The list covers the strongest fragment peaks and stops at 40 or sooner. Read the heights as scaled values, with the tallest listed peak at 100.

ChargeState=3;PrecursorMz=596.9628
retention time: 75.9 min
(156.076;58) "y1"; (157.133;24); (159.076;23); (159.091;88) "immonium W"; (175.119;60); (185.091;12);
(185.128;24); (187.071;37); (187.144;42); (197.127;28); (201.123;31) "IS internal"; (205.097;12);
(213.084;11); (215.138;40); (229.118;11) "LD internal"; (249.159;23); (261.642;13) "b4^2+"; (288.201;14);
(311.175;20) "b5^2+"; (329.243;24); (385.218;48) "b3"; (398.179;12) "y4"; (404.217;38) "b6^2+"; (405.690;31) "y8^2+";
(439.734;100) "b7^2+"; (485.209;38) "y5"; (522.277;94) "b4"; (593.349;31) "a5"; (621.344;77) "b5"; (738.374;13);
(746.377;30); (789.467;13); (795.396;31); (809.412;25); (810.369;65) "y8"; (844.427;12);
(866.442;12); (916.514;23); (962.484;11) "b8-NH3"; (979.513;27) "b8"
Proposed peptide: RLDHVWATPDISNAGH
P(correct): 0.99
Alternatives: none
Modifications: none
Monoisotopic mass: 1787.8703 Da
Matched intensity: 60%
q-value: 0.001
Protein match: Exodeoxyribonuclease III, putative (SPO3425, Q5LMY7)
Measured neutral mass: 1787.867 Da
Order not shown by the fragments: R1-D3, P9-I11, N13-G15

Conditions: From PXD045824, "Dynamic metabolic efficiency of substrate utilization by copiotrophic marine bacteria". Organisms in this study: Alteromonas macleodii and Ruegeria pomeroyi DSS-3. The sample: strain: DSS-3; material: cells; medium: acetate. Proteolysis was carried out with trypsin. Tandem mass spectra were obtained on Orbitrap Fusion.